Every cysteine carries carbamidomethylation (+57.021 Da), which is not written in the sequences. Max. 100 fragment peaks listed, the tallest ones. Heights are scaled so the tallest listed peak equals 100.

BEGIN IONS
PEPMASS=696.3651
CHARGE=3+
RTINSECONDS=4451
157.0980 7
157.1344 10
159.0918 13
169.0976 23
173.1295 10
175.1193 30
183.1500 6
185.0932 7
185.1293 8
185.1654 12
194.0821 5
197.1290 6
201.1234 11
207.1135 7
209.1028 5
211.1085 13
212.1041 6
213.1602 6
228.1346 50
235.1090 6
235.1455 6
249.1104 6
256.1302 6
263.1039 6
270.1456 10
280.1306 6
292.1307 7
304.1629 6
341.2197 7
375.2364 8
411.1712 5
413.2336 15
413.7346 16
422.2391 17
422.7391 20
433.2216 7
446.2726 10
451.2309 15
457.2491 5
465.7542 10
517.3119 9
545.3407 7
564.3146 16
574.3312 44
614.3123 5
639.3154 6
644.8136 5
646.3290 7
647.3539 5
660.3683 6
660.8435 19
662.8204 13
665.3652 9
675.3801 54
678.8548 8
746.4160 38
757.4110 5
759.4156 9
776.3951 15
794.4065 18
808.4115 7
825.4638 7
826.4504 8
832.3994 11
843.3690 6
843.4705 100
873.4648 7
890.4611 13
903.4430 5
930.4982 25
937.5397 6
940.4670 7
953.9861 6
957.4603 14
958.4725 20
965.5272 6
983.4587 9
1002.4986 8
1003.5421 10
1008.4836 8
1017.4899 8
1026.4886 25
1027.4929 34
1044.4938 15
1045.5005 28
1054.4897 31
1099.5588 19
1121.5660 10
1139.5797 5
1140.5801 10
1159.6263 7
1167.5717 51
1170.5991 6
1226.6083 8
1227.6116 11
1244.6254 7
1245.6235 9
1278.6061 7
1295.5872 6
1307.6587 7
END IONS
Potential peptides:
1. ELAHLTEYSLSPATGAASLR | almost certain
Mods: none
Bond coverage: 14 of 19
Order not fixed by the main ion series: E1-H4, Y8-S9, S18-L19
Peaks accounted for:
mz,ion
843.4705,y(9)+
675.3801,y(7)+
574.3312,y(6)+
746.4160,y(8)+
175.1193,y(1)+
930.4982,y(10)+
1026.4886,b(9)-H2O+
169.0976,int PA
794.4065,b(7)+
422.2391,y(9)++
564.3146,b(5)+
451.2309,b(4)+
1044.4938,b(9)+
776.3951,b(7)-H2O+
413.2336,y(9)-H2O++
201.1234,int SL
1227.6116,b(11)-H2O+ 13C
446.2726,y(4)+
173.1295,int SL-CO
270.1456,int PAT
157.1344,int LA-CO
465.7542,y(10)++
665.3652,b(6)+
517.3119,y(5)+
1245.6235,b(11)+ 13C
185.1293,int LA
1226.6083,b(11)-H2O+
375.2364,y(3)+
826.4504,y(9)-NH3+
433.2216,b(4)-H2O+
185.0932,int SP
825.4638,y(9)-H2O+
157.0980,int SP-CO
1244.6254,b(11)+
256.1302,int SPA
1139.5797,b(10)-H2O+
209.1028,int AH

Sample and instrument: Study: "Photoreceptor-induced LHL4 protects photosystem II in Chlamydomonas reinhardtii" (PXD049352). The sample material stems from Chlamydomonas reinhardtii. Protease for the digest: trypsin. Data were collected on Orbitrap Exploris 480.